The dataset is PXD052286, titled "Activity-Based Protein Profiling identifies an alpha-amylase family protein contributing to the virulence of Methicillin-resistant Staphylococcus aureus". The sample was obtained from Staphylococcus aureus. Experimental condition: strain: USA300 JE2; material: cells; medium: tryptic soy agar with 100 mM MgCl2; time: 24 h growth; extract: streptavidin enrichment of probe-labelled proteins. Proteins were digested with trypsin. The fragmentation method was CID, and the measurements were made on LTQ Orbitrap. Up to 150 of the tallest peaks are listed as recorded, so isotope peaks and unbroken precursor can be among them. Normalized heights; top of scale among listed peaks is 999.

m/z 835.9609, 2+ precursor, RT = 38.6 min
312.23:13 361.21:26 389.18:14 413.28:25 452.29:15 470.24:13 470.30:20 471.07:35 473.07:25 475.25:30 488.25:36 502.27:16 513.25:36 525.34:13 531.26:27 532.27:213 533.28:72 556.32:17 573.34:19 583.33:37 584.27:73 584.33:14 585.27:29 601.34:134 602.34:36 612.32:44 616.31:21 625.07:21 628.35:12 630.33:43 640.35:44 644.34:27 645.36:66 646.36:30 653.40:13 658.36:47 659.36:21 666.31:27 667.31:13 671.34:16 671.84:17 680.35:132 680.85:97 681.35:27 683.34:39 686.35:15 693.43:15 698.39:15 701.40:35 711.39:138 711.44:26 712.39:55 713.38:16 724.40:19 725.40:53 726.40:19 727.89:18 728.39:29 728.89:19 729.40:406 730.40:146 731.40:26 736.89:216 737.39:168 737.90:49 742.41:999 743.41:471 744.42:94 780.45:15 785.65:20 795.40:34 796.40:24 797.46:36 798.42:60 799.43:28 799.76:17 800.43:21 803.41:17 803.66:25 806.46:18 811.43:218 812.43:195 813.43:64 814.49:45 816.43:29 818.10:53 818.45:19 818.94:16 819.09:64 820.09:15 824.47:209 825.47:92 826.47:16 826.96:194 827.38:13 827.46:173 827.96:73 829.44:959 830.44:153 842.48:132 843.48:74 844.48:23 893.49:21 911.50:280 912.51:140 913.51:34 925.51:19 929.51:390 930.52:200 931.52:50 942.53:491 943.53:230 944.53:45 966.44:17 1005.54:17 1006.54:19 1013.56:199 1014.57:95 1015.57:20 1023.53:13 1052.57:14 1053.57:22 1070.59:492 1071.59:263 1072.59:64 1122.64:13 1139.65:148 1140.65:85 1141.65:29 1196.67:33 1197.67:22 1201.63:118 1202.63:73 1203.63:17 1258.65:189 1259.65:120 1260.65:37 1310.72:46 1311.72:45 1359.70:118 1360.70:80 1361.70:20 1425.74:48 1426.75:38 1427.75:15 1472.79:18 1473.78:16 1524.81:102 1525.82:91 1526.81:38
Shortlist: {"VVITGMGALSPIGNDVK": "99%"}
PTMs: none
Elemental formula: C73H127N19O23S
Calculated monoisotopic mass: 1669.9073 Da
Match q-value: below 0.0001
Protein match: 3-oxoacyl-[acyl-carrier-protein] synthase 2 (fabF, Q99VA6)
Taxon: Staphylococcus aureus
Precursor neutral mass: 1669.907 Da
Matched peaks: 361.21 [y3], 475.25 [y4], 532.27 [y5], 645.36 [y6], 742.41 [y7], 829.44 [y8], 942.53 [y9], 1013.56 [y10], 1070.59 [y11], 1201.63 [y12], 1258.65 [y13], 1359.70 [y14], 680.35 [y14^2], 1472.79 [y15], 736.89 [y15^2], 312.23 [b3], 413.28 [b4], 470.30 [b5], 601.34 [b6], 658.36 [b7], 729.40 [b8], 842.48 [b9], 929.51 [b10], 1139.65 [b12], 1196.67 [b13], 1310.72 [b14], 1425.74 [b15], 1524.81 [b16], 724.40 [y7-H2O], 811.43 [y8-H2O], 925.51 [y9-NH3], 1052.57 [y11-H2O], 1053.57 [y11-NH3], 671.34 [y14-H2O^2], 671.84 [y14-NH3^2], 727.89 [y15-H2O^2], 728.39 [y15-NH3^2], 452.29 [b5-H2O], 583.33 [b6-H2O], 640.35 [b7-H2O], 711.39 [b8-H2O], 824.47 [b9-H2O], 911.50 [b10-H2O], 573.34 [a6], 701.40 [a8], 814.49 [a9], 826.96 [p-H2O^2], 533.28 [y5 iso1], 584.33 [b6-H2O iso1], 602.34 [b6 iso1], 646.36 [y6 iso1], 659.36 [b7 iso1], 680.85 [y14^2 iso1], 681.35 [y14^2 iso2], 712.39 [b8-H2O iso1], 728.89 [y15-NH3^2 iso1], 730.40 [b8 iso1], 731.40 [b8 iso2], 737.39 [y15^2 iso1], 737.90 [y15^2 iso2], 743.41 [y7 iso1], 744.42 [y7 iso2], 825.47 [b9-H2O iso1], 826.47 [b9-H2O iso2], 827.46 [p-H2O^2 iso1], 827.96 [p-H2O^2 iso2], 830.44 [y8 iso1], 843.48 [b9 iso1], 844.48 [b9 iso2], 912.51 [b10-H2O iso1], 913.51 [b10-H2O iso2], 930.52 [b10 iso1], 931.52 [b10 iso2], 943.53 [y9 iso1], 944.53 [y9 iso2], 1014.57 [y10 iso1], 1015.57 [y10 iso2], 1071.59 [y11 iso1], 1072.59 [y11 iso2], 1140.65 [b12 iso1], 1141.65 [b12 iso2], 1197.67 [b13 iso1], 1202.63 [y12 iso1], 1203.63 [y12 iso2], 1259.65 [y13 iso1], 1260.65 [y13 iso2], 1311.72 [b14 iso1], 1360.70 [y14 iso1], 1361.70 [y14 iso2], 1426.75 [b15 iso1], 1427.75 [b15 iso2], 1473.78 [y15 iso1], 1525.82 [b16 iso1], 1526.81 [b16 iso2]